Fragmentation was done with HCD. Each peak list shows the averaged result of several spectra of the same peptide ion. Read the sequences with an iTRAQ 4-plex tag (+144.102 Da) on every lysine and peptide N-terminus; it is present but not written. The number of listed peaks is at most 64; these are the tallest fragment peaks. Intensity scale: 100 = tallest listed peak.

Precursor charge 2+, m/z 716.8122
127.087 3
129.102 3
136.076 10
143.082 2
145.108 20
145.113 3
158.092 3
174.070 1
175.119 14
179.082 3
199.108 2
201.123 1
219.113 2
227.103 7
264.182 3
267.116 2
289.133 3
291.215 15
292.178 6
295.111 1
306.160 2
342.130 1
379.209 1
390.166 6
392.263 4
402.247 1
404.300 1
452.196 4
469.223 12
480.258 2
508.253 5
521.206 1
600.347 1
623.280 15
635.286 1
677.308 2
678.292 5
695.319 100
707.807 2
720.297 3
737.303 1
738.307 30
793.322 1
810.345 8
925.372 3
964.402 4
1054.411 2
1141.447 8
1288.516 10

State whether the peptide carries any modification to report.
No modifications to list.

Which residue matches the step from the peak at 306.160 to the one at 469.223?
The spacing of 163.063 matches tyrosine (Y), whose residue mass is 163.063.

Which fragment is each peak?
695.319 is y5; 738.307 is b5; 145.108 is intact tag; 623.280 is b4; 175.119 is y1; 469.223 is y3; 136.076 is Imm-Y; 1141.447 is y9; 810.345 is y6; 227.103 is internal PE; 390.166 is internal PEY; 292.178 is b1; 678.292 is y5-NH3; 508.253 is b3; 964.402 is b7; 452.196 is y3-NH3; 264.182 is a1; 289.133 is y2-NH3; 158.092 is y1-NH3; 720.297 is b5-H2O; 925.372 is y7; 707.807 is p-H2O++; 267.116 is internal YM-CO; 306.160 is y2; 480.258 is a3; 199.108 is internal PE-CO; 677.308 is y5-H2O; 1054.411 is y8; 379.209 is b2; 295.111 is internal YM; 521.206 is internal PEYM; 342.130 is internal DPE; 793.322 is y6-NH3

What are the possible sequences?
FSEDDPEYMR, probability 0.99

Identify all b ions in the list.
b1, b2, b3, b4, b5 and b7.